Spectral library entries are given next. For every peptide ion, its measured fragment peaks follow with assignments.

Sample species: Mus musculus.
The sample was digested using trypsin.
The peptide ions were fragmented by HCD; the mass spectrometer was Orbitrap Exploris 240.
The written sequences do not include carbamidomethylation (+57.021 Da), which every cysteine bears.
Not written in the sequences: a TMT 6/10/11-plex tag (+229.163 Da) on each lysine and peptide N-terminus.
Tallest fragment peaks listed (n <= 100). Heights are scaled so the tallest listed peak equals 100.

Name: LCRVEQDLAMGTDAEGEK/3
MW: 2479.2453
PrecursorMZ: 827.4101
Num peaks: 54
110.070 12
167.079 7
175.116 8
228.102 25
230.166 60 cleaved tag
239.780 7
245.070 7
248.177 16
279.152 6
291.244 8
343.248 10 b(1)+
376.270 30 y(1)+
420.216 10
446.185 7
460.321 6
484.768 6
519.582 7
540.733 7
554.442 6
562.332 38 y(3)+
565.787 100 b(7)++
572.290 7
622.328 30 b(8)++
631.367 7
642.348 8 b(3)-NH3+
643.848 17
657.844 34 b(9)++
674.858 7
691.371 15 y(4)+
698.375 8
723.361 10 b(10)++
741.417 13 b(4)-NH3+
751.872 10 b(11)++
762.406 35 y(5)+
768.814 8
780.364 8
794.411 14
794.482 6
797.630 7
800.917 7
821.396 9
859.912 23 b(13)++
870.457 8 b(5)-NH3+
1002.152 7
1035.500 22 y(8)+
1108.565 11
1113.534 17 b(7)-NH3+
1116.159 7
1130.559 18 b(7)+
1162.047 15
1365.218 7
1508.457 9
2029.954 7
2305.152 7
How sure: confident